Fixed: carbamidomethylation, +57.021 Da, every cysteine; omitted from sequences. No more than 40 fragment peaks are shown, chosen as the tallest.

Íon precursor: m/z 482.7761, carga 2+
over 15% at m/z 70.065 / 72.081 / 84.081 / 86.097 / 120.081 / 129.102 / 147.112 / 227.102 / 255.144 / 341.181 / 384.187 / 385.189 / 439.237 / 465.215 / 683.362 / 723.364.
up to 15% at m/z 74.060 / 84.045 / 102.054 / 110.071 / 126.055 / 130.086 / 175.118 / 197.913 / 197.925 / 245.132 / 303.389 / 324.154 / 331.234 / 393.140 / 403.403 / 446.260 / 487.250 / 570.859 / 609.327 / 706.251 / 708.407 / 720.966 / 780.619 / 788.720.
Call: LKNYDLAK
ID confidence: 99%
Molecular formula: C44H73N11O13
Theoretical neutral mass: 963.5389 Da
Intensity explained: 40%
Bond coverage: 5 of 7
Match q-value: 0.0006
From protein: Regulator of microtubule dynamics protein 1 (A0A3Q0KIZ5)
Protein positions: 192-199
Taxon: Schistosoma mansoni
Precursor neutral mass: 963.538 Da
Order not shown by the fragments: L1-K2, L6-A7
Interpreted peaks: 129.102 y1-H2O, 86.097 imm. L/I, 723.364 y6, 84.081 imm. K-NH3, 147.112 y1, 130.086 y1-NH3, 446.260 y4, 331.234 y3, 393.140 NYD internal, 609.327 y5

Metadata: Taxon: Schistosoma mansoni. Sample conditions: material: esophageal fragment of adult worm; time: adult, 45 days after mouse infection. Protease for the digest: trypsin. Mass spectrometer used: Q Exactive HF.